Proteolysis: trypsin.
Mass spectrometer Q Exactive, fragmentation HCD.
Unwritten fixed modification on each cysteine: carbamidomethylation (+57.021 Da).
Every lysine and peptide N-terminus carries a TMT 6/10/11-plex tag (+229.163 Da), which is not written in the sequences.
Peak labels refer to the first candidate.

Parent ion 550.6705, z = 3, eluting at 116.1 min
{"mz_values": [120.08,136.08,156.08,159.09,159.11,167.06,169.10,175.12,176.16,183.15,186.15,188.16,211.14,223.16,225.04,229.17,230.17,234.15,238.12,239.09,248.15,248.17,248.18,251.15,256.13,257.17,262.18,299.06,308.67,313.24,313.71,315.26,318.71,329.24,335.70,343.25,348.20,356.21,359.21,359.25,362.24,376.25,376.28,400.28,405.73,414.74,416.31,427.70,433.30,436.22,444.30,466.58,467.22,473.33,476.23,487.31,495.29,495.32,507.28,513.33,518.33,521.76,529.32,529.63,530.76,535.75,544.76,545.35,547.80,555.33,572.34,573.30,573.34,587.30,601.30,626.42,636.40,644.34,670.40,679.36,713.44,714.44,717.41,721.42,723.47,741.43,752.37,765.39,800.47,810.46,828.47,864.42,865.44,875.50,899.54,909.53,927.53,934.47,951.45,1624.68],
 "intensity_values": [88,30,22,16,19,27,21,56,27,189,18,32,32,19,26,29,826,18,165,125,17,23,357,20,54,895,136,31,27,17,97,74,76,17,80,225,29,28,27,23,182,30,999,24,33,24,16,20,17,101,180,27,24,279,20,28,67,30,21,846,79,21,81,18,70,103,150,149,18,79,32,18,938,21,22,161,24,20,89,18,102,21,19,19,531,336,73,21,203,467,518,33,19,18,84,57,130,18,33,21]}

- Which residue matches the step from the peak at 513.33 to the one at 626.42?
  The peaks are 113.09 apart, matching leucine or isoleucine (L/I) with residue mass 113.08.

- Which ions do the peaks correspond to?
  169.10 internal PA, 183.15 internal PI-CO, 211.14 internal PI, 223.16 internal IH-CO, 230.17 tag ion, 238.12 internal PAS-H2O, 251.15 internal IH, 256.13 internal PAS, 257.17 y2 2+, 313.71 y3 2+, 315.26 a1, 343.25 b1, 348.20 internal PIH, 359.25 y1-NH3, 362.24 y4 2+, 376.28 y1, 416.31 a2, 444.30 b2, 495.32 y2-H2O, 513.33 y2, 545.35 a3, 555.33 b3-H2O, 573.34 b3, 626.42 y3, 670.40 b4, 713.44 a5, 723.47 y4, 741.43 b5, 800.47 a6, 810.46 b6-H2O, 828.47 b6, 899.54 a7, 909.53 b7-H2O, 927.53 b7

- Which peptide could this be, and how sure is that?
    LTEPASVPIHK 99%